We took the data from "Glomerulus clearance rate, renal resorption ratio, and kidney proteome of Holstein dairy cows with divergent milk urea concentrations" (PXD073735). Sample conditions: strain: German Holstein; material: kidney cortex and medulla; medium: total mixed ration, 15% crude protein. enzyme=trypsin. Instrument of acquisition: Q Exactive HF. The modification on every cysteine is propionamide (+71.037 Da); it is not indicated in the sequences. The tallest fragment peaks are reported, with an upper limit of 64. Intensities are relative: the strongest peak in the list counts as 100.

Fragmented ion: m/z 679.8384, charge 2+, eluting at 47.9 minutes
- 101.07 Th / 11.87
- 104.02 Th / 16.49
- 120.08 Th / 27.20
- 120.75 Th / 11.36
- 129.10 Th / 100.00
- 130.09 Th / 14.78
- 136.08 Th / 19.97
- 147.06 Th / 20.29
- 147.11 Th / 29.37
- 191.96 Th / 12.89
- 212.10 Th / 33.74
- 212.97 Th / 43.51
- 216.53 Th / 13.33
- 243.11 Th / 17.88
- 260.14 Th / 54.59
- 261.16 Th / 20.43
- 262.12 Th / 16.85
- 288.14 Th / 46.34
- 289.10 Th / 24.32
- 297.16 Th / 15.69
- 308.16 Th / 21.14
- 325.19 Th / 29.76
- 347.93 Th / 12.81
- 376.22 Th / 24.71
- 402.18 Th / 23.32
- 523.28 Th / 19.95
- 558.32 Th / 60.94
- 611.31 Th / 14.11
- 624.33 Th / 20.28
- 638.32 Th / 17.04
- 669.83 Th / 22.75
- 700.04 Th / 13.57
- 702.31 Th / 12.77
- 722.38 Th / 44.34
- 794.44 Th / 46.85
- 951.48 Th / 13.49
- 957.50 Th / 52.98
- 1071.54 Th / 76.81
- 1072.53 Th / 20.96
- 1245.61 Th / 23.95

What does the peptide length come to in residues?
11 residues in total.

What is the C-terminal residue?
K = lysine.

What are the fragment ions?
- 147.11: y(1) +K
- 376.22: y(3) +TQ
- 523.28: y(4) +F
- 624.33: y(5) +T
- 794.44: y(7) +GL
- 957.50: y(8) +Y
- 1071.54: y(9) +N
- 288.14: b(2) +IC
- 402.18: b(3) +N
- 129.10: y(1)-18
- 130.09: y(1)-17
- 260.14: a(2)
- 289.10: int CN
- 101.07: Imm-Q
- 120.08: Imm-F
- 136.08: Imm-Y

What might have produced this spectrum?
  ICNYGLTFTQK, high, 90%

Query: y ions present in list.
y1, y3, y4, y5, y7, y8 and y9.

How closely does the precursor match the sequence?
Calculated m/z 679.8423 implies an error of -5.7 ppm.